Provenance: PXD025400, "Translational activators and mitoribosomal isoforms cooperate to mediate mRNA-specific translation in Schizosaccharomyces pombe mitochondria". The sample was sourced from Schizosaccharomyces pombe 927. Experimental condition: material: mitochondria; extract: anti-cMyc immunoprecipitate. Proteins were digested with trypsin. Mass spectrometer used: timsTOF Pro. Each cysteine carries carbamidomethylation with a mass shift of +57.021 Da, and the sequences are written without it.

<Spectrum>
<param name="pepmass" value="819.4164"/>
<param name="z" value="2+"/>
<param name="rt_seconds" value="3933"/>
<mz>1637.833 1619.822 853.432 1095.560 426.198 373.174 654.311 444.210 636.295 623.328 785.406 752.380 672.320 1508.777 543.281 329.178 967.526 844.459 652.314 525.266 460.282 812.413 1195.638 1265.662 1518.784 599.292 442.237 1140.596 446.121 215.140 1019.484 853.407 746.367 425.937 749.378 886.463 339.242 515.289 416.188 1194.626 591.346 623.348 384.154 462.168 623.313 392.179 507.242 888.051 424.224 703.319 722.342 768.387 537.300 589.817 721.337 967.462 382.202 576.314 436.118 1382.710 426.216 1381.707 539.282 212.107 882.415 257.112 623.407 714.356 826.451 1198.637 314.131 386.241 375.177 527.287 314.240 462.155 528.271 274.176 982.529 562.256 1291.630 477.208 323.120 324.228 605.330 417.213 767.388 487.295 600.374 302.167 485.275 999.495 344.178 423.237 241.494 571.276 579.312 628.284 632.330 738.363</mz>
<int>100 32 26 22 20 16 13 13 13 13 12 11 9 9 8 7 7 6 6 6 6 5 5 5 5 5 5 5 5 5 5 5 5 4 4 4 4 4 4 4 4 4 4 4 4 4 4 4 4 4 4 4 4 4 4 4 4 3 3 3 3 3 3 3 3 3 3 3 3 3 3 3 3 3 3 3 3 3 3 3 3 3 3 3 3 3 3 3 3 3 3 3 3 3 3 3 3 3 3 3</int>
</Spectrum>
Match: EKDAVEITEYIEAK
Match probability: 0.99
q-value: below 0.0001 | Order not fixed by the main ion series: K2-D3, E12-A13
Annotated peaks: 1637.833 is prec, 853.432 is y7, 1095.560 is y9, 426.198 is b4-H2O, 373.174 is b3, 654.311 is b6-H2O, 444.210 is b4, 785.406 is b7, 752.380 is y6, 672.320 is b6, 1508.777 is y13, 543.281 is b5, 329.178 is y3-H2O, 525.266 is b5-H2O, 460.282 is y4, 1195.638 is y10 isotope, 1265.662 is y11, 746.367 is b13 2+, 886.463 is b8, 1194.626 is y10, 623.348 is y5, 507.242 is internal-ITEY, 768.387 is b7-NH3, 539.282 is y9-H2O 2+, 1291.630 is b11, 605.330 is y5-H2O, 767.388 is b7-H2O